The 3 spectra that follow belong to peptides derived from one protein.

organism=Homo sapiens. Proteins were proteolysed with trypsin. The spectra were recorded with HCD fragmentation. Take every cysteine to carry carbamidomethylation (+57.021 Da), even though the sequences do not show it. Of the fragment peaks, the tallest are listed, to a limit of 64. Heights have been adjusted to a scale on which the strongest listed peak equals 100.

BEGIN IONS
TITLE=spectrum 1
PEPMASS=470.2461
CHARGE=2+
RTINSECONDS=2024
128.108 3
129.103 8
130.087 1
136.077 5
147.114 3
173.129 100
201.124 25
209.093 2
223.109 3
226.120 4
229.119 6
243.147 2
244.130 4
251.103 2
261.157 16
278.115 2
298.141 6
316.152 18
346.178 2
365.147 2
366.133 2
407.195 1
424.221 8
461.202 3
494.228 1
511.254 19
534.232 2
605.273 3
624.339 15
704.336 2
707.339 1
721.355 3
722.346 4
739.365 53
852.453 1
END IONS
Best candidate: SLN(deam)LSYNK
How sure: very high
Interpreted peaks:
y1-H2O: 129.103
y1-NH3: 130.087
Imm-Y: 136.077
y1: 147.114
a2: 173.129
b2: 201.124
internal-SY-CO: 223.109
internal-LN(deam): 229.119
y2-H2O: 243.147
y2-NH3: 244.130
internal-SY: 251.103
y2: 261.157
internal-YN: 278.115
b3-H2O: 298.141
b3: 316.152
internal-SYN: 365.147
y3-NH3: 407.195
y3: 424.221
y4-NH3: 494.228
y4: 511.254
y5: 624.339
y6-H2O: 721.355
y6-NH3: 722.346
y6: 739.365
y7: 852.453

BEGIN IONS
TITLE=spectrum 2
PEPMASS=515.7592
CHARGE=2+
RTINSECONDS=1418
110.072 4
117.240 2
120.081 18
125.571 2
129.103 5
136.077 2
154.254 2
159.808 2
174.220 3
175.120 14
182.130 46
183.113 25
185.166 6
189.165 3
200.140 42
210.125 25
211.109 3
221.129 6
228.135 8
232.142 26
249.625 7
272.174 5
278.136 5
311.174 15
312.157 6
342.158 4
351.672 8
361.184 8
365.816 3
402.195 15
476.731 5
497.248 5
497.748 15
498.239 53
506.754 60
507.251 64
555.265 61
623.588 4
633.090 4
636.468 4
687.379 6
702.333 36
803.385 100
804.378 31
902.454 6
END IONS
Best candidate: QVTFGHEGR
How sure: very high
Interpreted peaks:
Imm-H: 110.072
Imm-F: 120.081
y1: 175.120
a2: 200.140
b2-H2O: 210.125
b2-NH3: 211.109
b2: 228.135
y2: 232.142
y4^2+: 249.625
y5^2+: 278.136
b3-H2O: 311.174
b3-NH3: 312.157
internal-FGH: 342.158
y6^2+: 351.672
y3: 361.184
y7^2+: 402.195
y4: 498.239
precursor-H2O^2+: 506.754
precursor-NH3^2+: 507.251
y5: 555.265
y6: 702.333
y7: 803.385
y8: 902.454

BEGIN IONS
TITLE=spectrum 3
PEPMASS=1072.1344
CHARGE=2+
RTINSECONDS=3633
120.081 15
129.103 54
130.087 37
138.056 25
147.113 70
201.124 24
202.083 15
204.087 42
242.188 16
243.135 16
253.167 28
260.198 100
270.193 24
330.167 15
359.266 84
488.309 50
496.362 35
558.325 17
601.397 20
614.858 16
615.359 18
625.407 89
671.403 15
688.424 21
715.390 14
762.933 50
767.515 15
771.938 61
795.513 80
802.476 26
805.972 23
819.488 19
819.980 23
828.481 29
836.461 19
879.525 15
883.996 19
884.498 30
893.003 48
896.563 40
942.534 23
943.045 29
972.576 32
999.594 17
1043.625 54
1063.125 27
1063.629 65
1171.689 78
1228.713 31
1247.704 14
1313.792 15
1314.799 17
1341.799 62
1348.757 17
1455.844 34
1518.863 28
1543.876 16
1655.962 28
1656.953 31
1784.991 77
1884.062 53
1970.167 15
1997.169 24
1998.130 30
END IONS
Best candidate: IRLIEGLTFQGLNSLEVLK
How sure: very high
Interpreted peaks:
Imm-F: 120.081
y1-H2O: 129.103
y1-NH3: 130.087
y1: 147.113
internal-SL: 201.124
internal-NS: 202.083
y2-H2O: 242.188
internal-IE: 243.135
b2-NH3: 253.167
y2: 260.198
b2: 270.193
internal-SLE: 330.167
y3: 359.266
y4: 488.309
b4: 496.362
y5: 601.397
b11^2+: 614.858
y11-H2O^2+: 615.359
b5: 625.407
b12^2+: 671.403
y6: 688.424
b14-H2O^2+: 762.933
a7: 767.515
b14^2+: 771.938
b7: 795.513
y7: 802.476
b15-H2O^2+: 819.488
b15-NH3^2+: 819.980
b15^2+: 828.481
b8-NH3: 879.525
b16-H2O^2+: 883.996
b16-NH3^2+: 884.498
b16^2+: 893.003
b8: 896.563
b17^2+: 942.534
y9: 972.576
b9: 1043.625
precursor-H2O^2+: 1063.125
precursor-NH3^2+: 1063.629
b10: 1171.689
b11: 1228.713
y11: 1247.704
a12: 1313.792
a12 M+1: 1314.799
b12: 1341.799
y12: 1348.757
b13: 1455.844
y14: 1518.863
b15: 1655.962
b15 M+1: 1656.953
b16: 1784.991
b17: 1884.062
b18: 1997.169

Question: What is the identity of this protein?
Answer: Leucine-rich repeats and immunoglobulin-like domains protein 1 (LRIG1, Q96JA1).

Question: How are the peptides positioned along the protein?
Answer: SLNLSYNK (72-79), IRLIEGLTFQGLNSLEVLK (223-241), QVTFGHEGR (566-574).

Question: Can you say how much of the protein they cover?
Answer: Covered: 36 of 1093 residues = 3%.